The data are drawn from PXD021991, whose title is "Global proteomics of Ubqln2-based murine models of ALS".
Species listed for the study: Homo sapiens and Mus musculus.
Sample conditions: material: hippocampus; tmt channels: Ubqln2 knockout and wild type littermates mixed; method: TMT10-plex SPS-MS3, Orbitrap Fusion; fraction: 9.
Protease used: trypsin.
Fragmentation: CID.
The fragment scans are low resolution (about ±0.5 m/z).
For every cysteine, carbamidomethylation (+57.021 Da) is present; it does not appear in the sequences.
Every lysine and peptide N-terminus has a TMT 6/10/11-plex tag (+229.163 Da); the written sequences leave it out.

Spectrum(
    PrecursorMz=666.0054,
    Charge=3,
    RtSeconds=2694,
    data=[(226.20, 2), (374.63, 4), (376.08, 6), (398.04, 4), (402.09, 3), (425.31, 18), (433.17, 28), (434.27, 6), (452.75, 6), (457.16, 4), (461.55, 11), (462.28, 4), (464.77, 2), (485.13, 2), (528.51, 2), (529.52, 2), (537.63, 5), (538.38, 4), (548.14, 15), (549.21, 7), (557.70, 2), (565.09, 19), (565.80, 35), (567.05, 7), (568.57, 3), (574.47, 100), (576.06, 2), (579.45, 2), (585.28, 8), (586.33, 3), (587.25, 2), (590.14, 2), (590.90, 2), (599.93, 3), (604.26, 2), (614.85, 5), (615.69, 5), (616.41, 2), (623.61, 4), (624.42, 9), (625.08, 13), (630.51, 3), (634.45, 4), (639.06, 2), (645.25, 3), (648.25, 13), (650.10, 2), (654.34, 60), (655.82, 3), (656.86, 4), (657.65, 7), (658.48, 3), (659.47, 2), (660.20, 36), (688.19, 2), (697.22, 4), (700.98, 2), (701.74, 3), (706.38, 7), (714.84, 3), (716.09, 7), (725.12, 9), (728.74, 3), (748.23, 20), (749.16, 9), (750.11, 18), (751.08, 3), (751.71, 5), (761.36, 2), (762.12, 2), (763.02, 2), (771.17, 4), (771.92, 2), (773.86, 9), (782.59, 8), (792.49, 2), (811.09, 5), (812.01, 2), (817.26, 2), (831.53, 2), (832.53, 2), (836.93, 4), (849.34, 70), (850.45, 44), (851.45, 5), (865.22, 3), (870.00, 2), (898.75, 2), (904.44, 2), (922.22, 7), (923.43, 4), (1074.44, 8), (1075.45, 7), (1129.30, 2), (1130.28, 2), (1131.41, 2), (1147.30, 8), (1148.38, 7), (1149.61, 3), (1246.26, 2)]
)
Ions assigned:
376.08: y1
433.17: y2
548.14: y3
750.11: y5
865.22: y6
922.22: y7
461.55: y7²⁺
1147.30: y9
574.47: y9²⁺
625.08: y10²⁺
457.16: b2
585.28: b3
748.23: b4
849.34: b5
425.31: b5²⁺
1074.44: b7
537.63: b7²⁺
1131.41: b8
623.61: b9²⁺
725.12: b11²⁺
565.09: y9-H2O²⁺
565.80: b8²⁺ or y9-NH3²⁺
660.20: prec-H2O³⁺
434.27: y2 13C
549.21: y3 13C
586.33: b3 13C
749.16: b4 13C
751.08: y5 13C
850.45: b5 13C
1148.38: y9 13C
Proposed sequence: QVQYTPQGDSDDGK
How sure: 99%
Modifications: only the fixed ones; Molecular formula: C79[13C]8H136N20[15N]2O31; Explained intensity: 63%; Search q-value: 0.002; Protein: Glutaminase kidney isoform, mitochondrial (Gls, D3Z7P3); Location: 648-661; Neutral mass: 1994.994 Da; Specificity: one end was not made by the enzyme; Residues whose order the peaks leave open: Q1-V2, P6-Q7, S10-D11